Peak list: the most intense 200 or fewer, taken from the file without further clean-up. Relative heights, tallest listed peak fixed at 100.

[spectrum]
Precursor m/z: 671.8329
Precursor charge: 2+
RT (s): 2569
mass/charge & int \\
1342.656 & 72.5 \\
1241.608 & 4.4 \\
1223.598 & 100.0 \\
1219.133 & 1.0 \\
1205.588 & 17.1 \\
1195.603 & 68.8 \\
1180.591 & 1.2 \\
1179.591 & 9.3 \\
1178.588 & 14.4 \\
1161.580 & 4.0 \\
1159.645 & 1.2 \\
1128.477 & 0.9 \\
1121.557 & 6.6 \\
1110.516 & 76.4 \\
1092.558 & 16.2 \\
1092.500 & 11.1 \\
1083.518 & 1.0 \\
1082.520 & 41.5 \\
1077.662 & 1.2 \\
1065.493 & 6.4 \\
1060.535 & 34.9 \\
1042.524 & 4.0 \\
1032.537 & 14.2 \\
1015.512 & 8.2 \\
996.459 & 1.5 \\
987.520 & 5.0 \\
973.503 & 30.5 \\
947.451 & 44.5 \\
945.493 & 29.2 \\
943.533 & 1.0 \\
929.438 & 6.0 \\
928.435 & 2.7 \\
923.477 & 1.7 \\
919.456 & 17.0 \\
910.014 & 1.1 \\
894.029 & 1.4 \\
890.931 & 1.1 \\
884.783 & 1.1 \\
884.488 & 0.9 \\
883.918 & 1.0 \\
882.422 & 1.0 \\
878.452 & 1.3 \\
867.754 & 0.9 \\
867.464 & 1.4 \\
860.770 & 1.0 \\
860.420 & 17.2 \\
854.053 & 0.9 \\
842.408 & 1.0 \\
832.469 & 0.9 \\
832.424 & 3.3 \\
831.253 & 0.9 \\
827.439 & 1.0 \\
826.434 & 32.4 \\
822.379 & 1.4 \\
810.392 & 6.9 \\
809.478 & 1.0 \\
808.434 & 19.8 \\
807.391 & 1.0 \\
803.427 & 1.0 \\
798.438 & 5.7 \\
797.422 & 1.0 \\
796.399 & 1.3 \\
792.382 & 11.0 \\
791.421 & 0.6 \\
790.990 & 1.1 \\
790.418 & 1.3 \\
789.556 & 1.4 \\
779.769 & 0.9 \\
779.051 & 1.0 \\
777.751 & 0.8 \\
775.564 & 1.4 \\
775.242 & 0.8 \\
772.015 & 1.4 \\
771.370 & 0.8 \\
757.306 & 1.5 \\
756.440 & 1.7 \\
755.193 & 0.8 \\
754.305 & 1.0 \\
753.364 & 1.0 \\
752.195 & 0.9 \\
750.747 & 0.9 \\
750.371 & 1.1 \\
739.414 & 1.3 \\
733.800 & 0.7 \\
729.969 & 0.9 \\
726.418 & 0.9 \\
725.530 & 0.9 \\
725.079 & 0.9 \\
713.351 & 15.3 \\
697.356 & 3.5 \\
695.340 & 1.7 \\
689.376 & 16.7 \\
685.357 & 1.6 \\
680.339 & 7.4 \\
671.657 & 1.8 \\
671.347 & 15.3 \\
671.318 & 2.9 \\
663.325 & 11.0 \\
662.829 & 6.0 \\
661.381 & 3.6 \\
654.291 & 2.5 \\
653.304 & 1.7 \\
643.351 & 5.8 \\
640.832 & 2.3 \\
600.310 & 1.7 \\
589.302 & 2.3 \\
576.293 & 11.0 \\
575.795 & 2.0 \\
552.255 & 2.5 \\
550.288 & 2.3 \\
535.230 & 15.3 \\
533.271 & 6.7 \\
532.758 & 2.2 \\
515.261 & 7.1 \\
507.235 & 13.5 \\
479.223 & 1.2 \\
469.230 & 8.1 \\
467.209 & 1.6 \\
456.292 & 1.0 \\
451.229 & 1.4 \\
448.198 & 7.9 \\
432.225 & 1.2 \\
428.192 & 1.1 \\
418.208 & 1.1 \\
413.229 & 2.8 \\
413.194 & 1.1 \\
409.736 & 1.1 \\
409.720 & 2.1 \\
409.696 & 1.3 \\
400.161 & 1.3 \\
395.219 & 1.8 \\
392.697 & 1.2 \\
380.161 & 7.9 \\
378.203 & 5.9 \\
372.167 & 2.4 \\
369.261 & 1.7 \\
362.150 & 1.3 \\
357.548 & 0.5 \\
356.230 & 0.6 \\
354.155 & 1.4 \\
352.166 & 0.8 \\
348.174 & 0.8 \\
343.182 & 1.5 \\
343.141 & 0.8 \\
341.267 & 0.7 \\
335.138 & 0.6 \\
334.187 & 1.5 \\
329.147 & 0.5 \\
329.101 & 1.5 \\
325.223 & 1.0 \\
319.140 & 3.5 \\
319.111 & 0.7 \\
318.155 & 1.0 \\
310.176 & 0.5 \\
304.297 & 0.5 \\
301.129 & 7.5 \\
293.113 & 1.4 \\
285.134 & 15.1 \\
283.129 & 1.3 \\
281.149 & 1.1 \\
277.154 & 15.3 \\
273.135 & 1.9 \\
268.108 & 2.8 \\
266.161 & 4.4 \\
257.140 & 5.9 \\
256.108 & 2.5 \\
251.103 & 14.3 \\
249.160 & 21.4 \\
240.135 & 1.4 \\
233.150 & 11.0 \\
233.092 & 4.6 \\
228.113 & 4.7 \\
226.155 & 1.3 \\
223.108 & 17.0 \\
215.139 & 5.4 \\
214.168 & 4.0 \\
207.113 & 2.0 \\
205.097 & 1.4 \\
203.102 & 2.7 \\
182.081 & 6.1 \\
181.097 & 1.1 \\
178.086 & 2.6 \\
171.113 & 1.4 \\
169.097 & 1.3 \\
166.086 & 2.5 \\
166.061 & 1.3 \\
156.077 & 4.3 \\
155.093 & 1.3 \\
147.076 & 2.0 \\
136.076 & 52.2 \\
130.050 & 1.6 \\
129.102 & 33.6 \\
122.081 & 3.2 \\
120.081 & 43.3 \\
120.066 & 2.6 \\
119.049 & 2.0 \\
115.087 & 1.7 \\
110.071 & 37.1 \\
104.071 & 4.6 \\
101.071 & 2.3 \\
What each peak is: immonium H at 110.07, y1 at 120.07, immonium F at 120.08, immonium Y at 136.08, y2-H2O at 215.14, a2 at 223.11, b2-H2O at 233.09, y2 at 233.15, internal YL-CO at 249.16, b2 at 251.10, internal FH-CO at 257.14, internal HK at 266.16, internal HY-CO at 273.14, internal YL at 277.15, internal FH at 285.13, internal HY at 301.13, internal SFH-H2O at 354.16, internal SFH at 372.17, y3-H2O at 378.20, b3-H2O at 380.16, internal FHK at 413.23, internal FHY at 448.20, a4 at 507.24, y4-H2O at 515.26, y4 at 533.27, b4 at 535.23, internal HKFH at 550.29, internal KFHY at 576.29, p-H2O^2 at 662.83, b5 at 663.33, y5 at 680.34, y6-H2O at 790.42, y6-H2O iso1 at 791.42, b6-H2O at 792.38, y6 at 808.43, b6 at 810.39, a7 at 919.46, b7-H2O at 929.44, y7 at 945.49, b7 at 947.45, a8 at 1082.52, a8 iso1 at 1083.52, b8-H2O at 1092.50, y8 at 1092.56, b8 at 1110.52, y9-H2O at 1161.58, a9 at 1195.60, b9-H2O at 1205.59, b9 at 1223.60, p at 1342.66
Possible identities:
* YSFHKFHYLT [99%]
Modifications: none
Calculated monoisotopic mass: 1341.6506 Da
Mass error: +0.5 ppm
Bonds covered: 8 of 9
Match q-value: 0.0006
Source protein: HLA class II histocompatibility antigen, DP alpha 1 chain (HLA-DPA1, P20036)
Taxon: Homo sapiens
Observed mass: 1341.651 Da
Residues whose order the peaks leave open: Y1-S2

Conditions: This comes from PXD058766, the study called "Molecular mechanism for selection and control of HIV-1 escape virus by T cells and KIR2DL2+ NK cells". The study's record names Homo sapiens and Human immunodeficiency virus 1. Sample conditions: strain: CD4.221-C*12:02; material: B lymphoblastoid cells; treatment: HIV-1 NL4-3 PolV472A infection; genotype: virus Pol V472A mutant; time: 3 days post infection; extract: HLA class I peptides (W6/32 immunoprecipitation); fraction: odd fraction pool. No protease was added before measurement. Data acquired on Q Exactive HF.